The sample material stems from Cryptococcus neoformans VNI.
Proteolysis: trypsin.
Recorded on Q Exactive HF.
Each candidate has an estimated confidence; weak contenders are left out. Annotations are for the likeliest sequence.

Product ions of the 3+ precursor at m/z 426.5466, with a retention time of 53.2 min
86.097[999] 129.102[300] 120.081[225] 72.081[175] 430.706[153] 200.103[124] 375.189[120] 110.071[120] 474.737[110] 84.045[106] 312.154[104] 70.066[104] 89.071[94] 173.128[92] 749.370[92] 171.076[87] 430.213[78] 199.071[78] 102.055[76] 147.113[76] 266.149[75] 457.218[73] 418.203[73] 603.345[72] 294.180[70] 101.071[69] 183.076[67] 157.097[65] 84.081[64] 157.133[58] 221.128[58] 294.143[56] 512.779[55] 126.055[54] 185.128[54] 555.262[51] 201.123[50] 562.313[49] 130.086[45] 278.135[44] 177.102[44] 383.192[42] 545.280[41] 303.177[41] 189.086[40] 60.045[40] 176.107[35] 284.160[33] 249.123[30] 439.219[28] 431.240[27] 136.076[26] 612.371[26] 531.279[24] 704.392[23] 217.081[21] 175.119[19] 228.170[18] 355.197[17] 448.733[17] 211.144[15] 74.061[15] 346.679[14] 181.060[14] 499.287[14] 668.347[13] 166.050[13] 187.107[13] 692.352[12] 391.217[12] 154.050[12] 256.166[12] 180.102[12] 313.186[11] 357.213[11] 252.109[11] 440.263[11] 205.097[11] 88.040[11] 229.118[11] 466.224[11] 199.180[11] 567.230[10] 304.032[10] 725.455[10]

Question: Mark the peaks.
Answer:
60.05,immonium S
74.06,y1++
84.05,immonium E-H2O
84.08,immonium K-NH3
86.10,immonium L/I
101.07,immonium Q
102.06,a1
110.07,immonium H
120.08,immonium F
129.10,y1-H2O
130.09,y1-NH3
147.11,y1
157.13,LA-CO internal
173.13,SL-CO internal
177.10,GF-CO internal
185.13,LA internal
189.09,a2
199.07,b2-H2O
200.10,AQ internal
201.12,SL internal
205.10,GF internal
217.08,b2
252.11,NH internal
294.18,y2
312.15,b3-H2O
313.19,LAQ internal
346.68,y5++
375.19,y6++
383.19,b4-H2O
430.71,y7-NH3++
431.24,y3
439.22,y7++
466.22,y8-NH3++
474.74,y8++
531.28,y9++
545.28,y4
692.35,y5
749.37,y6

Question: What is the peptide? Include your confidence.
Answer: ESLAQGFNHFK
ID confidence: high
Further peaks fit a co-eluting peptide: GVVKDIIHDAGR, 3+, precursor 427.24. Ions: b2 157.10, y1 175.12, b3 256.17, y3 303.18, y4 418.20, b5 499.29, y5 555.26, b6 612.37, y6 668.35, b7 725.46